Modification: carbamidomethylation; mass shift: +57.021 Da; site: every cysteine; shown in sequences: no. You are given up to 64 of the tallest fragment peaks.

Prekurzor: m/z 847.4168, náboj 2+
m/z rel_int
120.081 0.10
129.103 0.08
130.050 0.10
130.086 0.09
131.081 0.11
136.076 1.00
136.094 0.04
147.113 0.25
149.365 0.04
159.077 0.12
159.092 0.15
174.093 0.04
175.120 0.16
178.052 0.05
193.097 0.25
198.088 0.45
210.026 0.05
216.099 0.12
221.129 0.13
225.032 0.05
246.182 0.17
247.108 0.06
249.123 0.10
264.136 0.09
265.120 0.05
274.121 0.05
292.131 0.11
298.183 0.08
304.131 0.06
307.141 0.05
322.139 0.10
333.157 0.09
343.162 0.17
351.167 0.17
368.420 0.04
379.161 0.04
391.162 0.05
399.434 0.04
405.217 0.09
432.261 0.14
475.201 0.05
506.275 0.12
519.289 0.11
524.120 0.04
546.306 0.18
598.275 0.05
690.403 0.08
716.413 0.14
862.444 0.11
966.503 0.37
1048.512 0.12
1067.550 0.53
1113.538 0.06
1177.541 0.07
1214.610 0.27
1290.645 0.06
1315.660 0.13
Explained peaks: y1 +K at 147.113, y2 +V at 246.182, y3 +W at 432.261, y4 +N at 546.306, y6 +GI at 716.413, y8 +SY at 966.503, y9 +T at 1067.550, y10 +F at 1214.610, y11 +T at 1315.660, b2 +AS at 159.077, b3 +G at 216.099, b4 +Y at 379.161, y1-H2O at 129.103, y1-NH3 at 130.086, y7-NH3 at 862.444, b3-H2O at 198.088, a2 at 131.081, a4 at 351.167, int(TF-CO) at 221.129, int(YT-H2O) at 247.108, int(TF) at 249.123, int(YT) at 265.120, int(GYT-H2O) at 304.131, int(GYT) at 322.139, imm. F at 120.081, imm. Y at 136.076, imm. W at 159.092
Shortlist:
- ASGYTFTSYGINWVK	secure, 99%
Mods: none; Formula: C80H112N18O23; Calculated monoisotopic mass: 1692.8148 Da; Error: +2.5 ppm; Intensity explained: 68%; Backbone bonds with an ion: 11 of 14; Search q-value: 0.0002; Neutral mass: 1692.819 Da; Order taken from the database: A1-S2, S8-Y9, G10-I11

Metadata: Proteolysis was carried out with trypsin. Spectrometer: Orbitrap Fusion. Fragment m/z values are singly charged equivalents where a charge could be assigned, and as recorded otherwise.